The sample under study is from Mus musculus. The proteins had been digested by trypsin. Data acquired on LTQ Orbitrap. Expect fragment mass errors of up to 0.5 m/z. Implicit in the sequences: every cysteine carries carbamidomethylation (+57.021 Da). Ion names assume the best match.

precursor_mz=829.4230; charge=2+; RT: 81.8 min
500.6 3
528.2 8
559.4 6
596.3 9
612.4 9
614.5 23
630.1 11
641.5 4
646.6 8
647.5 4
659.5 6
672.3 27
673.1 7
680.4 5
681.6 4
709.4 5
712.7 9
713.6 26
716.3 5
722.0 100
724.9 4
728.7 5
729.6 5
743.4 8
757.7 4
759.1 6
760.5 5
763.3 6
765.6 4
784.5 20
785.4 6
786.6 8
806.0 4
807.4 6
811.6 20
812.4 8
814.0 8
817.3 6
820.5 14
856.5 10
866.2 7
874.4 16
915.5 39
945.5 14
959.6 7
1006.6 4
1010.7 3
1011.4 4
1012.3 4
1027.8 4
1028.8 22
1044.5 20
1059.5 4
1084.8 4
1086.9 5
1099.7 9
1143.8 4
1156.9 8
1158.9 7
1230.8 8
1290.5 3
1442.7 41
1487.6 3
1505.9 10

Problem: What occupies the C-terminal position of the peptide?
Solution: Residue: lysine (K).

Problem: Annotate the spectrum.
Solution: y5 (614.5), y7 (784.5), y8 (915.5), y9 (1028.8), y10 (1099.7), y11 (1230.8), y13 (1442.7), y13++ (722.0), b5 (559.4), b7 (743.4), b8 (874.4), b9 (945.5), b10 (1044.5), y5-H2O (596.3), y9-H2O (1010.7), b6-H2O (612.4), b8-H2O (856.5), prec-H2O++ (820.5), y7 isotope (785.4)

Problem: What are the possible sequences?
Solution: SQPDMAIMAVNTFVK[+6.0201] - almost certain, 99%

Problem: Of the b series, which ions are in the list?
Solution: b5, b7, b8, b9 and b10.